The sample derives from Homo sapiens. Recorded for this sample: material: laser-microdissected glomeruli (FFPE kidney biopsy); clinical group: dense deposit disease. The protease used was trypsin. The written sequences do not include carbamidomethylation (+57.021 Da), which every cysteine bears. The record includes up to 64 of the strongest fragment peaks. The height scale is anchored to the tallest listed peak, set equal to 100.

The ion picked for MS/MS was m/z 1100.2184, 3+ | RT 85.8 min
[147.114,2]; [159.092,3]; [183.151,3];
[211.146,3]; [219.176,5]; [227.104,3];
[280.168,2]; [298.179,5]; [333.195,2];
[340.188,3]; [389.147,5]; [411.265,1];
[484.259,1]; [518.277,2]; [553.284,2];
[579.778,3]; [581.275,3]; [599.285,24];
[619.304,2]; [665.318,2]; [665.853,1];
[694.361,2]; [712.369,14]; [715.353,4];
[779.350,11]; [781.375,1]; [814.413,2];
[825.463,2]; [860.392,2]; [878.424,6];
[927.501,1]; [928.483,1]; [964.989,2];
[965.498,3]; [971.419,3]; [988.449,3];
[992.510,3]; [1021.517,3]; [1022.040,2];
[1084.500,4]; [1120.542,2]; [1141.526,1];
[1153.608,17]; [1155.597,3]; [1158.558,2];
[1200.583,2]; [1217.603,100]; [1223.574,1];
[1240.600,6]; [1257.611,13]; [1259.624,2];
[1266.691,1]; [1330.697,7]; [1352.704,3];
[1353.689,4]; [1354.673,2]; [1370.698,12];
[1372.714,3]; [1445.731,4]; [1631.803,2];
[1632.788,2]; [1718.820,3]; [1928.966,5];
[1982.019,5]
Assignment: QDSLSSQNQLGVLPLSWDIPELVNM[Oxidation]GQWK 0.99
Modified residues: oxidation on M25; Chemical formula: C146H228N38O47S; Calculated mass: 3297.6340 Da; Precursor mass error: -0.2 ppm; Intensity explained: 87%; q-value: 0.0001; Order not fixed by the main ion series: Q1-N8, L10-G11, P14-L15, E21-L22, G26-Q27
Fragment ions: 147.114 [y1+], 159.092 [imm. W], 183.151 [internal LP-CO], 211.146 [internal LP], 227.104 [internal PE], 280.168 [internal PLS-H2O], 298.179 [internal PLS], 333.195 [y2+], 340.188 [internal IPE], 389.147 [internal SWD], 411.265 [internal LPLS], 484.259 [internal PLSW], 518.277 [y4+], 599.285 [internal PLSWD], 665.318 [y5+], 665.853 [y11++], 712.369 [internal PLSWDI], 715.353 [y6-CH4SO+], 779.350 [y6+], 860.392 [b8+], 878.424 [y7+], 964.989 [y16++], 965.498 [y16++ 13C], 971.419 [b9-NH3+], 988.449 [b9+], 1021.517 [y17++], 1084.500 [b10-NH3+], 1120.542 [y9+], 1141.526 [b11-NH3+], 1153.608 [y10-CH4SO+], 1158.558 [b11+], 1200.583 [y10-NH3+], 1217.603 [y10+], 1240.600 [b12-NH3+], 1257.611 [b12+], 1266.691 [y11-CH4SO+], 1330.697 [y11+], 1352.704 [b13-H2O+], 1353.689 [b13-NH3+], 1370.698 [b13+], 1445.731 [y12+], 1631.803 [y13+], 1718.820 [y14+], 1928.966 [y16+]